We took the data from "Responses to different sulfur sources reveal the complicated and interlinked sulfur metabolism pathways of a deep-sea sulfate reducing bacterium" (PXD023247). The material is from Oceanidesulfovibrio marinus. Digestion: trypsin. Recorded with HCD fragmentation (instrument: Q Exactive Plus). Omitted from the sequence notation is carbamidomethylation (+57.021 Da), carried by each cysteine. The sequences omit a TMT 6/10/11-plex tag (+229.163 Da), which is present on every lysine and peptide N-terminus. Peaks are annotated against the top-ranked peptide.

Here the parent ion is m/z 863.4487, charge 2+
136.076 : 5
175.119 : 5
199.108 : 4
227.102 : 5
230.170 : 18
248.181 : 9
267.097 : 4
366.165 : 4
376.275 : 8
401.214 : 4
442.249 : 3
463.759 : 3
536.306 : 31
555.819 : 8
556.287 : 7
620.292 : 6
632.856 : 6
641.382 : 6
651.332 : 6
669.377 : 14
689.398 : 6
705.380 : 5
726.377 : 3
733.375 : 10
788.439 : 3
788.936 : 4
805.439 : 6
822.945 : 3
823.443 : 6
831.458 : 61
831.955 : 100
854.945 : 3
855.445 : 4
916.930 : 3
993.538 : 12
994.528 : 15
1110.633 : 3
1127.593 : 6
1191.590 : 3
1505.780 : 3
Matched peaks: 376.275: y1 | 536.306: y2 | 993.538: y6 | 620.292: b3 | 733.375: b4 | 442.249: b2-CH4SO | 669.377: b4-CH4SO | 705.380: a4 | 831.458: prec-CH4SO++ | 854.945: prec-NH3++ | 230.170: tag ion | 831.955: prec-CH4SO++ 13C | 855.445: prec-NH3++ 13C
Possible sequences:
1) M[+15.9949]ENIPVFNCK, probability 35%
Measured neutral mass: 1724.883 Da